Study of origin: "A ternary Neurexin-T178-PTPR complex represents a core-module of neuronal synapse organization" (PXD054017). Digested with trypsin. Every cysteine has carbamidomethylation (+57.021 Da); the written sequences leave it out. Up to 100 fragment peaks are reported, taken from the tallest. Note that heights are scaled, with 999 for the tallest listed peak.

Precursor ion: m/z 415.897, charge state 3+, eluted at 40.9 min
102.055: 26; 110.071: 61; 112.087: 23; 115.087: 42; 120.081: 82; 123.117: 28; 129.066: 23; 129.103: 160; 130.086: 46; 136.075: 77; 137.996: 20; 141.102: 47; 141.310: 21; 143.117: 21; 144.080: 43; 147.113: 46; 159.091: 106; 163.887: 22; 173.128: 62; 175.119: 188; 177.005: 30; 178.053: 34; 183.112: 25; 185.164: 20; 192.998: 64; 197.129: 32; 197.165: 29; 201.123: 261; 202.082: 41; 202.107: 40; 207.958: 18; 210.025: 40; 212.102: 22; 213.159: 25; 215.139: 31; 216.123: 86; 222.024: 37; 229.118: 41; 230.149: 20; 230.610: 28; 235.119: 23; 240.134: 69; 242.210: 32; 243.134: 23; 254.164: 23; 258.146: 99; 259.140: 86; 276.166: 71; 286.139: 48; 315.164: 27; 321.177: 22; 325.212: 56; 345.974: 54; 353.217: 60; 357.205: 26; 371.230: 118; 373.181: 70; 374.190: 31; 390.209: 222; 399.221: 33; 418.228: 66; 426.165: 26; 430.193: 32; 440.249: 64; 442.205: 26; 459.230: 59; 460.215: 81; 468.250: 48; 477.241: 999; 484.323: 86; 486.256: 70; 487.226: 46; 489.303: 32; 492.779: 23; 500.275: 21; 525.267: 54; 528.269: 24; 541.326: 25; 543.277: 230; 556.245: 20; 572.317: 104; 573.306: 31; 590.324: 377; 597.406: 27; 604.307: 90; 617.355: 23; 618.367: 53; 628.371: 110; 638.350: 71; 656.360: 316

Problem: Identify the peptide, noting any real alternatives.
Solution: KELDGLLSNTR, 0.99

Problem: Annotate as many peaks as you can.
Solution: 477.241 y4 | 590.324 y5 | 656.360 b6 | 201.123 internal LS | 543.277 b5 | 390.209 y3 | 175.119 y1 | 371.230 b3 | 628.371 a6 | 572.317 y5-H2O | 258.146 b2 | 259.140 y2-NH3 | 460.215 y4-NH3 | 276.166 y2 | 638.350 b6-H2O | 373.181 y3-NH3 | 486.256 b4 | 240.134 b2-H2O | 173.128 internal LS-CO | 353.217 b3-H2O | 459.230 y4-H2O | 525.267 b5-H2O | 286.139 internal LDG | 468.250 b4-H2O | 202.082 internal SN | 229.118 internal LD | 399.221 internal LDGL | 215.139 internal EL-CO | 573.306 y5-NH3 | 230.610 y4-NH3²⁺ | 315.164 internal LSN | 102.055 E immonium | 183.112 internal LS-H2O | 235.119 b4-NH3²⁺ | 243.134 internal EL | 112.087 R-NH3 immonium | 230.149 a2

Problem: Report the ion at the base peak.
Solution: That's y4 at m/z 477.241, in other words the last 4 residues (SNTR), charge 1+.

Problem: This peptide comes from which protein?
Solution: MKIAA1400 protein (Pcdh10, Q80TE2, Mus musculus), residues 1074 to 1084 (not unique: other genes encoding it, 1).

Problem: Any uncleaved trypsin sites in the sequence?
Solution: Count: 1. Location: after K1.

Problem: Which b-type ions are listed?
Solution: b2, b3, b4, b5 and b6.